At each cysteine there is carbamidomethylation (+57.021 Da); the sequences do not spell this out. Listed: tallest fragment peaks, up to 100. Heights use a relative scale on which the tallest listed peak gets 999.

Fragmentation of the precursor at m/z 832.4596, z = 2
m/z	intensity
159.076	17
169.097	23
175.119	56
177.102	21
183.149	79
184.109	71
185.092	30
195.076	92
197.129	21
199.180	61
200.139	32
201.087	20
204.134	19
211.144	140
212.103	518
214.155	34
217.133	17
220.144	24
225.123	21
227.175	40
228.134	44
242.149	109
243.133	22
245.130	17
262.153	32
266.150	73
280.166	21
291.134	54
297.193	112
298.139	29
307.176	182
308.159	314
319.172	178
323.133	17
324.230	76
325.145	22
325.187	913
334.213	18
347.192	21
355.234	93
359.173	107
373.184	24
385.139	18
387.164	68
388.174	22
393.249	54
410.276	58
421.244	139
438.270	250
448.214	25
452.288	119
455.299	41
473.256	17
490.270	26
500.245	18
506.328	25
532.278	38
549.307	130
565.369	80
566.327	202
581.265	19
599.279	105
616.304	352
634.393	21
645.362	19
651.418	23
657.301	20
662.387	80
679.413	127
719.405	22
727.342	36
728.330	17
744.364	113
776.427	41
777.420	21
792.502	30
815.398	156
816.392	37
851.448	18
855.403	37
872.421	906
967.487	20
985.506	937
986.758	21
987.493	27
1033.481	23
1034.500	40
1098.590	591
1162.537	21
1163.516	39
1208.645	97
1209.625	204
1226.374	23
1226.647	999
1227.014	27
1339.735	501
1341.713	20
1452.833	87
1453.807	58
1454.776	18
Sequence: NPLIQIIGAQPAEGSR (99%)
Mods: none | Formula: C72H122N22O23 | Calculated mass: 1662.9053 Da | Error: -0.4 ppm | Matched intensity: 86% | Backbone bonds with an ion: 13 of 15 | Organism: Cupriavidus metallidurans | Observed mass: 1662.905 Da | Order not fixed by the main ion series: N1-P2, P11-A12
Peaks accounted for: 1226.647 y12+, 985.506 y10+, 325.187 b3+, 872.421 y9+, 1098.590 y11+, 212.103 b2+, 1339.735 y13+, 616.304 y6+, 308.159 b3-NH3+, 438.270 b4+, 1209.625 y12-NH3+, 566.327 b5+, 307.176 b3-H2O+, 319.172 y3+, 815.398 y8+, 211.144 int PL, 421.244 b4-NH3+, 549.307 b5-NH3+, 679.413 b6+, 452.288 int PLIQ, 744.364 y7+, 297.193 a3+, 242.149 int IQ, 599.279 y6-NH3+, 1208.645 y12-H2O+, 355.234 int LIQ, 195.076 b2-NH3+, 565.369 int PLIQI, 662.387 b6-NH3+, 183.149 int PL-CO, 324.230 int PLI, 184.109 a2+, 199.180 int LI-CO, 410.276 a4+, 175.119 y1+, 227.175 int LI, 855.403 y9-NH3+, 727.342 y7-NH3+, 214.155 int IQ-CO, 262.153 y2+, 792.502 b7+, 298.139 int PAE, 448.214 y4+, 169.097 int PA, 651.418 a6+, 967.487 y10-H2O+, 201.087 int AE

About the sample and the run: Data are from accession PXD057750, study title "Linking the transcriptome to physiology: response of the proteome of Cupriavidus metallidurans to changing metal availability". The specimen is from Cupriavidus metallidurans CH34. Sample details: medium: Tris-buffered mineral salt medium with sodium gluconate. The enzyme used for digestion was trypsin. Recorded with HCD fragmentation (instrument: Orbitrap Exploris 480).